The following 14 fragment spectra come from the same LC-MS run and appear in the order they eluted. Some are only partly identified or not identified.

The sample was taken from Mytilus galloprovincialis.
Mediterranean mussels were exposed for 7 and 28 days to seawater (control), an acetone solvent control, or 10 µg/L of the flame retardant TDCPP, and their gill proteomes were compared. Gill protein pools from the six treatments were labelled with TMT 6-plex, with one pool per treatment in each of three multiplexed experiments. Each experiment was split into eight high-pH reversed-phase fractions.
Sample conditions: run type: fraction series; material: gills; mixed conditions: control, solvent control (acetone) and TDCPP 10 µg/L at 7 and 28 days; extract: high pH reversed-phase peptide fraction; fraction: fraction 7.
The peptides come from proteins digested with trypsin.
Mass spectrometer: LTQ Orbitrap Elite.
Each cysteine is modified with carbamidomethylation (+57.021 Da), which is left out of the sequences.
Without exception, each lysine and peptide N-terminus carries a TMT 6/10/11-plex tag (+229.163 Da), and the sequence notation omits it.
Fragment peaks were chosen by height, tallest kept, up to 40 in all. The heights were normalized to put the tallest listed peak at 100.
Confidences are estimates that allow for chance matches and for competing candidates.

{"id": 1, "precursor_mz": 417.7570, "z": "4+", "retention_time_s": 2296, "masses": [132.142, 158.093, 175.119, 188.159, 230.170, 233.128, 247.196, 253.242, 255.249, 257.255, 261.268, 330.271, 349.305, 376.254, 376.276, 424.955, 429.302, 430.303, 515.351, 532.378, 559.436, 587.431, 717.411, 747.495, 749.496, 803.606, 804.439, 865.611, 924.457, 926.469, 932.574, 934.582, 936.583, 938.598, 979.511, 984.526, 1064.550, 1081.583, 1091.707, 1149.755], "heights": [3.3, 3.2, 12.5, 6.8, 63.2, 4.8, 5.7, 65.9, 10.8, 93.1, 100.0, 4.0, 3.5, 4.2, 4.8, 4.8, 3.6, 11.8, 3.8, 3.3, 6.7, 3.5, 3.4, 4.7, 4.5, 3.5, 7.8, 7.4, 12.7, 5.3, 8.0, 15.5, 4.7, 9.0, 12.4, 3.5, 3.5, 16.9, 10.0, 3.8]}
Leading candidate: KPYSSDKR (confidence 0.90)
Mods: only the fixed ones
Cleavages seen: 5 of 7
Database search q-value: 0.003
Measured neutral mass: 1666.999 Da
Ion assignments: 175.119 y1+ +R, 532.378 y2+ +K, 984.526 y6+, 1081.583 y7+ +P, 587.431 b1+ +K, 934.582 b4+ +PYS, 158.093 y1-NH3+, 515.351 y2-NH3+, 717.411 y4-NH3+, 804.439 y5-NH3+, 1064.550 y7-NH3+, 559.436 a1+, 230.170 whole tag

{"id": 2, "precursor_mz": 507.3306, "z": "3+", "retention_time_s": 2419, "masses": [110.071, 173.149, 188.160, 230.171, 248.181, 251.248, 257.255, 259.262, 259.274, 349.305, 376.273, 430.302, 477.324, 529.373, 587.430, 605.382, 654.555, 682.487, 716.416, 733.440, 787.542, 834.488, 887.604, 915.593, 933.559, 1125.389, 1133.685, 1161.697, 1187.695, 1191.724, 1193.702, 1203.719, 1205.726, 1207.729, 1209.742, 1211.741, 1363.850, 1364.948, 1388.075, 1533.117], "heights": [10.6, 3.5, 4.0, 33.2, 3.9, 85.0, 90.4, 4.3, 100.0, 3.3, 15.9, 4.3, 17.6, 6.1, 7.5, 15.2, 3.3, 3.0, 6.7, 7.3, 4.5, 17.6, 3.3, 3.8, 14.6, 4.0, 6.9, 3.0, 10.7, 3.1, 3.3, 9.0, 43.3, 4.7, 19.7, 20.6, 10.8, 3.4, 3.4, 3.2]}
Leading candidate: KVTQQTK (confidence 0.99)
Mods: only the fixed ones
Cleavages seen: 6 of 6
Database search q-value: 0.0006
Protein's organism: Mytilus galloprovincialis
Measured neutral mass: 1518.970 Da
Ion assignments: 376.273 y1+ +K, 477.324 y2+ +T, 605.382 y3+ +Q, 733.440 y4+ +Q, 834.488 y5+ +T, 933.559 y6+ +V, 587.430 b1+ +K, 787.542 b3+ +VT, 915.593 b4+ +Q, 716.416 y4-NH3+, 887.604 a4+, 230.171 whole tag

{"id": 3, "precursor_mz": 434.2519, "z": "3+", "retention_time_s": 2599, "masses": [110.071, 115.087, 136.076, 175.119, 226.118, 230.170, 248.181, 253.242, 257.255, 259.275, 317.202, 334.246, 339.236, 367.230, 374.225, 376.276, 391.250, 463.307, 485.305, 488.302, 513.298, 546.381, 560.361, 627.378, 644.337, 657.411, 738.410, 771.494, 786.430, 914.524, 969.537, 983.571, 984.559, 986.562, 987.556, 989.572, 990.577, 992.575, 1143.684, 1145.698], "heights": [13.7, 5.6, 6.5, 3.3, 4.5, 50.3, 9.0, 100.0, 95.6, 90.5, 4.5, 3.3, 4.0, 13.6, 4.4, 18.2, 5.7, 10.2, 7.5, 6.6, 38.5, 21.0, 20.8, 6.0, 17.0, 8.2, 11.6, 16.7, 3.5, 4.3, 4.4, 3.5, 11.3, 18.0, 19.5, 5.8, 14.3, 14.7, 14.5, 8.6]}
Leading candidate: HYGGPPSK (confidence 0.99)
Mods: only the fixed ones
Cleavages seen: 5 of 7
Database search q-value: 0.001
Protein's organism: Mytilus galloprovincialis
Measured neutral mass: 1299.734 Da
Ion assignments: 376.276 y1+ +K, 463.307 y2+ +S, 560.361 y3+ +P, 657.411 y4+ +P, 367.230 b1+ +H, 644.337 b4+ +YGG, 339.236 a1+, 110.071 imm(H), 136.076 imm(Y), 230.170 whole tag

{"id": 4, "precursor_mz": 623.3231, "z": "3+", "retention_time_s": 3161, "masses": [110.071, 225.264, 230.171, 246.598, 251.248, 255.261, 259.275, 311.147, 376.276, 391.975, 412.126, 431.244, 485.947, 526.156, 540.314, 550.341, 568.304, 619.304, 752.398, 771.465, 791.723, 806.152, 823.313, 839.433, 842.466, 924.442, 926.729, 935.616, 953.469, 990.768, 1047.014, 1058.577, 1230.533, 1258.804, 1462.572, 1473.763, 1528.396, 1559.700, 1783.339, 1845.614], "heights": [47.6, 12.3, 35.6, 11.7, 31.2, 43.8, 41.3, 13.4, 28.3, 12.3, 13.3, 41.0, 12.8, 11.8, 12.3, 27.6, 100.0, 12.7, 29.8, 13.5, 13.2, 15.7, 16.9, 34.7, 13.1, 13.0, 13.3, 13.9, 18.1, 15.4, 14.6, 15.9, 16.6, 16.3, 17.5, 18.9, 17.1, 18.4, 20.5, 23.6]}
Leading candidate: SNHVTFNSSDSSK (confidence 0.99)
Mods: only the fixed ones
Cleavages seen: 7 of 12
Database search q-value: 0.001
Protein's organism: Mytilus galloprovincialis
Measured neutral mass: 1866.947 Da
Ion assignments: 376.276 y1+ +K, 550.341 y3+ +SS, 752.398 y5+ +SD, 839.433 y6+ +S, 953.469 y7+ +N, 431.244 b2+ +SN, 568.304 b3+ +H, 540.314 a3+, 110.071 imm(H), 230.171 whole tag

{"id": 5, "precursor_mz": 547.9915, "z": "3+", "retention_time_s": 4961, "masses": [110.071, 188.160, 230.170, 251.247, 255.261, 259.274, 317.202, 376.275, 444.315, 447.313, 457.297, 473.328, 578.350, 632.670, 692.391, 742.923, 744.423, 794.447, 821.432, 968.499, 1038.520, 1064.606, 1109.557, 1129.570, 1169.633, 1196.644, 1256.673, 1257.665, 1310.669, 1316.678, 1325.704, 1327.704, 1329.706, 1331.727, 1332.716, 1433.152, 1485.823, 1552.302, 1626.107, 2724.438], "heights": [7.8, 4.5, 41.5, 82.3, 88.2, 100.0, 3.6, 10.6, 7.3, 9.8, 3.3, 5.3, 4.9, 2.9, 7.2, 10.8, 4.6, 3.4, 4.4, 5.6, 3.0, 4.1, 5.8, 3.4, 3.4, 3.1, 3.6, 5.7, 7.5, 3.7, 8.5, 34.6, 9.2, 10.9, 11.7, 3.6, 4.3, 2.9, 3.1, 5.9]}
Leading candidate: SKFENMAK (confidence 0.90)
Mods: only the fixed ones
Cleavages seen: 7 of 7
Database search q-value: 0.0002
Protein's organism: Mytilus galloprovincialis
Measured neutral mass: 1640.953 Da
Ion assignments: 376.275 y1+ +K, 447.313 y2+ +A, 578.350 y3+ +M, 692.391 y4+ +N, 821.432 y5+ +E, 968.499 y6+ +F, 317.202 b1+ +S, 1064.606 b5+, 230.170 whole tag

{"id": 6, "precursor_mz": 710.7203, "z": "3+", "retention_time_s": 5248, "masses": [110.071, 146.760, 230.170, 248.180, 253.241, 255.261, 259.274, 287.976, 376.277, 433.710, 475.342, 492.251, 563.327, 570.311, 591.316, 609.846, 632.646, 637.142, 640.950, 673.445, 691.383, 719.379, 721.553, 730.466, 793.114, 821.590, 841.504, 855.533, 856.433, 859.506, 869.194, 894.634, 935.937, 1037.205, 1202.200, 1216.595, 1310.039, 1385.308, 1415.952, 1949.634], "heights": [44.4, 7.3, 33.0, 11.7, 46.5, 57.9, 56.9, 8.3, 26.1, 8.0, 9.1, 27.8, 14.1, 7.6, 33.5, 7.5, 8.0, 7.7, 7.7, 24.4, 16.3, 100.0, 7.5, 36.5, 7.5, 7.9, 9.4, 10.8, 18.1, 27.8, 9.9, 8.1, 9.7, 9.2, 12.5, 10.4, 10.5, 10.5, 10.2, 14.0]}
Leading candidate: MMVQHNTTVEGPTVK (confidence 0.99)
Mods: only the fixed ones
Cleavages seen: 9 of 14
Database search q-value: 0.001
Protein's organism: Mytilus galloprovincialis
Measured neutral mass: 2129.139 Da
Ion assignments: 376.277 y1+ +K, 475.342 y2+ +V, 673.445 y4+ +PT, 730.466 y5+ +G, 859.506 y6+ +E, 492.251 b2+ +MM, 591.316 b3+ +V, 719.379 b4+ +Q, 856.433 b5+ +H, 841.504 y6-H2O+, 563.327 a3+, 691.383 a4+, 110.071 imm(H), 230.170 whole tag

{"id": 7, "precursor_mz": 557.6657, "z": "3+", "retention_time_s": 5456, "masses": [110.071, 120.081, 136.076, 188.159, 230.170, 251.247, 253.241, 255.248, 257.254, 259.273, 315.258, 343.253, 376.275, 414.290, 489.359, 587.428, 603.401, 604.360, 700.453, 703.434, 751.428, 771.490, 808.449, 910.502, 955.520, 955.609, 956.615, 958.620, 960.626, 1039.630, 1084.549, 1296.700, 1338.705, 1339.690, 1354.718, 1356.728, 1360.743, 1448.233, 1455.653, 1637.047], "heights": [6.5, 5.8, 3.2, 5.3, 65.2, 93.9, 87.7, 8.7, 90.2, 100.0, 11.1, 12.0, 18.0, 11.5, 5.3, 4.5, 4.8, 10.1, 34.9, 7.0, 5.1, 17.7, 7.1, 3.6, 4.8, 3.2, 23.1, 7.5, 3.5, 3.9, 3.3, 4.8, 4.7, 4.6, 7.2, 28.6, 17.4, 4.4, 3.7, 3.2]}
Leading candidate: KEFGFNNK (confidence 0.90)
Mods: only the fixed ones
Cleavages seen: 6 of 7
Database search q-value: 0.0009
Protein's organism: Mytilus galloprovincialis
Measured neutral mass: 1669.975 Da
Ion assignments: 376.275 y1+ +K, 604.360 y3+ +NN, 751.428 y4+ +F, 808.449 y5+ +G, 955.520 y6+ +F, 587.428 b1+ +K, 120.081 imm(F), 230.170 whole tag

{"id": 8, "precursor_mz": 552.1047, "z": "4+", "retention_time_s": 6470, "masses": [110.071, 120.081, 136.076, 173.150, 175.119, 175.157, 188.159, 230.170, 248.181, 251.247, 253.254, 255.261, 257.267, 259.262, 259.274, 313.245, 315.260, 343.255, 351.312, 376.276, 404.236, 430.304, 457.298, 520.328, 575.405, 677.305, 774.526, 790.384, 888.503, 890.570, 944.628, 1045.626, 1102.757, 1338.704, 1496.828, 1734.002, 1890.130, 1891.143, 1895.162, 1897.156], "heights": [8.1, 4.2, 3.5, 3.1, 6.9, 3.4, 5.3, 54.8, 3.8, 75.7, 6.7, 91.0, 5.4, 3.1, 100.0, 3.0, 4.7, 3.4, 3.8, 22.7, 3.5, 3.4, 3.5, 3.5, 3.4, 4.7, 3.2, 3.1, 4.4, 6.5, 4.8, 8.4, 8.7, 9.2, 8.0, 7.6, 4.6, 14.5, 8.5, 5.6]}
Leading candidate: KLSEEISNLKK (confidence 0.60) or none of these (confidence 0.40)
Measured neutral mass: 2204.390 Da
Ion assignments: 376.276 y1+ +K, 1045.626 b5+, 230.170 whole tag

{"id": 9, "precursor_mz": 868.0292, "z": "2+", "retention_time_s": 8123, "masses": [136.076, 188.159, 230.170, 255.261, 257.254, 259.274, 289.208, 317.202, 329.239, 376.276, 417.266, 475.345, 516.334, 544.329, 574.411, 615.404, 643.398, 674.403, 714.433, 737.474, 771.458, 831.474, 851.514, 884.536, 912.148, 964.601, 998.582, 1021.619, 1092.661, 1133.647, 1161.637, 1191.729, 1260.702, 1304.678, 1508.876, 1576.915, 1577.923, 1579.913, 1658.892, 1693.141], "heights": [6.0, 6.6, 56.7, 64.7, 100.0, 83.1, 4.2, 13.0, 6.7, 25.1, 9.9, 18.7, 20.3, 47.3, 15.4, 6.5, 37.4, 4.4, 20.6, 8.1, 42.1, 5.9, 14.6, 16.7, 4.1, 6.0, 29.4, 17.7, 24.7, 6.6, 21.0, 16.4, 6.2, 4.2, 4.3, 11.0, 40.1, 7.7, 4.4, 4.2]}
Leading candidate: SQVVAGINYVVK (confidence 0.99)
Mods: only the fixed ones
Cleavages seen: 10 of 11
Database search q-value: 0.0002
Protein's organism: Mytilus galloprovincialis
Measured neutral mass: 1734.044 Da
Ion assignments: 376.276 y1+ +K, 475.345 y2+ +V, 574.411 y3+ +V, 737.474 y4+ +Y, 851.514 y5+ +N, 964.601 y6+ +I, 1021.619 y7+ +G, 1092.661 y8+ +A, 1191.729 y9+ +V, 317.202 b1+ +S, 544.329 b3+ +QV, 643.398 b4+ +V, 714.433 b5+ +A, 771.458 b6+ +G, 884.536 b7+ +I, 998.582 b8+ +N, 1161.637 b9+ +Y, 1260.702 b10+ +V, 289.208 a1+, 417.266 a2+, 516.334 a3+, 615.404 a4+, 1133.647 a9+, 136.076 imm(Y), 230.170 whole tag

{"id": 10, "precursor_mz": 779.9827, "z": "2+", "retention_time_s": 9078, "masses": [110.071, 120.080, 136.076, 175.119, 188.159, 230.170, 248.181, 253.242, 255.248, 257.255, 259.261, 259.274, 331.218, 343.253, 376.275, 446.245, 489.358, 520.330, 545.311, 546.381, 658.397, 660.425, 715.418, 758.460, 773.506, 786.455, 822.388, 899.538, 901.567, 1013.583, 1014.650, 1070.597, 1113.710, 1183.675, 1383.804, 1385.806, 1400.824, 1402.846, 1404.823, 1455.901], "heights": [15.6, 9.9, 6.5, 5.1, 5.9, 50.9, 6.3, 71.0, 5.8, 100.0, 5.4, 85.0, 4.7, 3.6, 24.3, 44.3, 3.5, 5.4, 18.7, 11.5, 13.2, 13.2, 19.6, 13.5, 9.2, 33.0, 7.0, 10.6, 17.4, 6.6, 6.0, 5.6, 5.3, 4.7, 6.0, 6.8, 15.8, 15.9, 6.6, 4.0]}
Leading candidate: TDVLGAINGIK (confidence 0.99)
Mods: only the fixed ones
Cleavages seen: 10 of 10
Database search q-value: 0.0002
Protein's organism: Mytilus galloprovincialis
Measured neutral mass: 1557.951 Da
Ion assignments: 376.275 y1+ +K, 489.358 y2+ +I, 546.381 y3+ +G, 660.425 y4+ +N, 773.506 y5+ +I, 901.567 y7+ +GA, 1014.650 y8+ +L, 1113.710 y9+ +V, 331.218 b1+ +T, 446.245 b2+ +D, 545.311 b3+ +V, 658.397 b4+ +L, 715.418 b5+ +G, 786.455 b6+ +A, 899.538 b7+ +I, 1013.583 b8+ +N, 1070.597 b9+ +G, 758.460 a6+, 230.170 whole tag

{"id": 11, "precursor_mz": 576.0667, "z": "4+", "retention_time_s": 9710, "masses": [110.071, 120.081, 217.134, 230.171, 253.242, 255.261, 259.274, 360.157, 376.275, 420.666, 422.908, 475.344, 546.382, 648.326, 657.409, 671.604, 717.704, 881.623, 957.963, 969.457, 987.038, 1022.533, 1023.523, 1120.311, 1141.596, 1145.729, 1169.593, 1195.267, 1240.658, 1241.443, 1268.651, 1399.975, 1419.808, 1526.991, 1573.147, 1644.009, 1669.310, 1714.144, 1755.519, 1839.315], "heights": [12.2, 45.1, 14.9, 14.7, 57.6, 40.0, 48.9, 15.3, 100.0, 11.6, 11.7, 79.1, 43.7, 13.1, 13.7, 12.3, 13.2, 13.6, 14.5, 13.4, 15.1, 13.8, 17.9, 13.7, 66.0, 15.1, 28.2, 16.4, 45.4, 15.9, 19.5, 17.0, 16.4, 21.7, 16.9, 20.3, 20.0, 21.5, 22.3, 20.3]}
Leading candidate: YRPDFNFVPFDQAVK (confidence 0.90)
Mods: only the fixed ones
Cleavages seen: 6 of 14
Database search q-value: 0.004
Protein's organism: Mytilus galloprovincialis
Measured neutral mass: 2300.238 Da
Ion assignments: 376.275 y1+ +K, 475.344 y2+ +V, 546.382 y3+ +A, 1022.533 b6+, 1169.593 b7+ +F, 1268.651 b8+ +V, 657.409 y4-NH3+, 1141.596 a7+, 1240.658 a8+, 360.157 int(PDF), 120.081 imm(F), 230.171 whole tag

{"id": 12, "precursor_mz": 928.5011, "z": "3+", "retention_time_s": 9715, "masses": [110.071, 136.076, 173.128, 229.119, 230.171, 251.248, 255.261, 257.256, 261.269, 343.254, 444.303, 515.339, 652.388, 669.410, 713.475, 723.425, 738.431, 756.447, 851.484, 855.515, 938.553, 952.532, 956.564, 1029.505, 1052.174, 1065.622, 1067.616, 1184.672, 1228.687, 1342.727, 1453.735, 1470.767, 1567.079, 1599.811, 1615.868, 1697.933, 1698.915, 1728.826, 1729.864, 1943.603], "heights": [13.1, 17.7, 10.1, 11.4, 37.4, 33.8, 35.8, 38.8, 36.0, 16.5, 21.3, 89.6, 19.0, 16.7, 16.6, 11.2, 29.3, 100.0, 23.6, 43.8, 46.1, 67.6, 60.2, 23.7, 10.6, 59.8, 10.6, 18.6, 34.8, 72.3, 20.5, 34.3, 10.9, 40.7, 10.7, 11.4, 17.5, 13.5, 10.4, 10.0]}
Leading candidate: ITAPGSVTVEEQNYLTQAHNLLR (confidence 0.99)
Mods: only the fixed ones
Cleavages seen: 16 of 22
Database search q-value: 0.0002
Protein's organism: Mytilus galloprovincialis
Measured neutral mass: 2782.481 Da
Ion assignments: 652.388 y5+, 723.425 y6+ +A, 851.484 y7+ +Q, 952.532 y8+ +T, 1065.622 y9+ +L, 1228.687 y10+ +Y, 1342.727 y11+ +N, 1470.767 y12+ +Q, 1599.811 y13+ +E, 343.254 b1+ +I, 444.303 b2+ +T, 515.339 b3+ +A, 669.410 b5+ +PG, 756.447 b6+ +S, 855.515 b7+ +V, 956.564 b8+ +T, 1184.672 b10+ +VE, 1453.735 y12-NH3+, 738.431 b6-H2O+, 938.553 b8-H2O+, 229.119 int(VE), 110.071 imm(H), 136.076 imm(Y), 230.171 whole tag

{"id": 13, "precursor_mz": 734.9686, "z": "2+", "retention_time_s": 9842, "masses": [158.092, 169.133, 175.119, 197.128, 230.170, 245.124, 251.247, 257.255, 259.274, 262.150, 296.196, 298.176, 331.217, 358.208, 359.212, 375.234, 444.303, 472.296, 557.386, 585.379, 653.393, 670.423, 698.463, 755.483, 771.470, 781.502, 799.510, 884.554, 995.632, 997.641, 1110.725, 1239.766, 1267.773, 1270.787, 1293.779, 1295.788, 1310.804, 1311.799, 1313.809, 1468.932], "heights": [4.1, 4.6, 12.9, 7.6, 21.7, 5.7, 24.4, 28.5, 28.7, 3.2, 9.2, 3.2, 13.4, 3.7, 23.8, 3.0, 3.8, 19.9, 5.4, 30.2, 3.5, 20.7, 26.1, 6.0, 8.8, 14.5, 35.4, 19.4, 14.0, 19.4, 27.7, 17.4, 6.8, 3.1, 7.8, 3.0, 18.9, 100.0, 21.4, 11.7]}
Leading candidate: ELLLTPVVISR (confidence 0.99)
Mods: only the fixed ones
Cleavages seen: 9 of 10
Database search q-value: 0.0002
Protein's organism: Mytilus galloprovincialis
Measured neutral mass: 1467.923 Da
Ion assignments: 175.119 y1+ +R, 262.150 y2+ +S, 375.234 y3+ +I, 670.423 y6+ +PVV, 771.470 y7+ +T, 884.554 y8+ +L, 997.641 y9+ +L, 1110.725 y10+ +L, 359.212 b1+ +E, 472.296 b2+ +L, 585.379 b3+ +L, 698.463 b4+ +L, 799.510 b5+ +T, 995.632 b7+ +PV, 158.092 y1-NH3+, 245.124 y2-NH3+, 358.208 y3-NH3+, 653.393 y6-NH3+, 781.502 b5-H2O+, 331.217 a1+, 444.303 a2+, 557.386 a3+, 1468.932 precursor+, 169.133 int(PV-CO), 197.128 int(PV), 296.196 int(PVV), 298.176 int(TPV), 230.170 whole tag

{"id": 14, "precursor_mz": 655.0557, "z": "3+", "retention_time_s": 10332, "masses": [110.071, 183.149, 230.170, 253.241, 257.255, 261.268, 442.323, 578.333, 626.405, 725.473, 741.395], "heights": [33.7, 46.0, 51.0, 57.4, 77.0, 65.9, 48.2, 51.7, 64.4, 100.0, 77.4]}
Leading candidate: VLPSVLSSPIYDSK (confidence 0.90)
Mods: only the fixed ones
Cleavages seen: 5 of 13
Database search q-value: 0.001
Measured neutral mass: 1962.145 Da
Ion assignments: 578.333 y3+ +DSK, 741.395 y4+ +Y, 442.323 b2+ +VL, 626.405 b4+ +PS, 725.473 b5+ +V, 230.170 whole tag